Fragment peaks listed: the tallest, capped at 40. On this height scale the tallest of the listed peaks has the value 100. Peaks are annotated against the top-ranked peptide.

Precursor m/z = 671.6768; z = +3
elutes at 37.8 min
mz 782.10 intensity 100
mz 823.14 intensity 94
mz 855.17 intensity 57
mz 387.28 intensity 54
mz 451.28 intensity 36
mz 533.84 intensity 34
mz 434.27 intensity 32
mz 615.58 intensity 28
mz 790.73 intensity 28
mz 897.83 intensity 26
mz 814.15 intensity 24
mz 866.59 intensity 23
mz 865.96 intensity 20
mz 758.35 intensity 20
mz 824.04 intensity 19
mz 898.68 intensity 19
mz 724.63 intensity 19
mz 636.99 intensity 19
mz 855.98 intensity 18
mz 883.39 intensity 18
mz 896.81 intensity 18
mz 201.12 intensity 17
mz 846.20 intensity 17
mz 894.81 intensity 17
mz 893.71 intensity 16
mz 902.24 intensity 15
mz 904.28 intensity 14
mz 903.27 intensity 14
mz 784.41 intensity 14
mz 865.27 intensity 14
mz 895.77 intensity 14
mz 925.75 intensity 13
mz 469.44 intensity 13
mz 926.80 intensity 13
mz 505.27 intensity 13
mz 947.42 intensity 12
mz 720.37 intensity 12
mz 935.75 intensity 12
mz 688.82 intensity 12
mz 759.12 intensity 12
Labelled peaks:
* 451.28 = y3 +M[+15.9949]ER
* 784.41 = y6 +FAD
* 947.42 = y7 +Y
* 790.73 = y10++ +AK[+304.2054]E
* 434.27 = b1 +[+304.2054]-E
* 505.27 = b2 +A
* 469.44 = b3++ +K[+304.2054]
* 533.84 = b4++ +E
* 615.58 = b5++ +Y
* 688.82 = b6++ +F
* 724.63 = b7++ +A
* 782.10 = b8++ +D
* 855.17 = b9++ +M[+15.9949]
Putative peptide: [+304.2054]-EAK[+304.2054]EYFADM[+15.9949]ER
Probability: 99%
Alternatives: none close
PTMs: an iTRAQ 8-plex tag on the N-terminus, an iTRAQ 8-plex tag on K3 and oxidation on M9 | Calculated mass: 2012.0135 Da | Precursor error: -2.4 ppm | Matched intensity: 41% | Bond coverage: 9 of 10 | Precursor neutral mass: 2012.009 Da

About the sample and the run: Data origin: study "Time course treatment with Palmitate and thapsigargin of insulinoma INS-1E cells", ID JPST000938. The material is from Rattus rattus. Sample details: material: INS-1E insulinoma cells; strain: INS-1E. Protein cleavage by trypsin. For these measurements the instrument was LTQ Orbitrap Velos and fragmentation was done by CID. The fragment scans are low resolution (about ±0.5 m/z).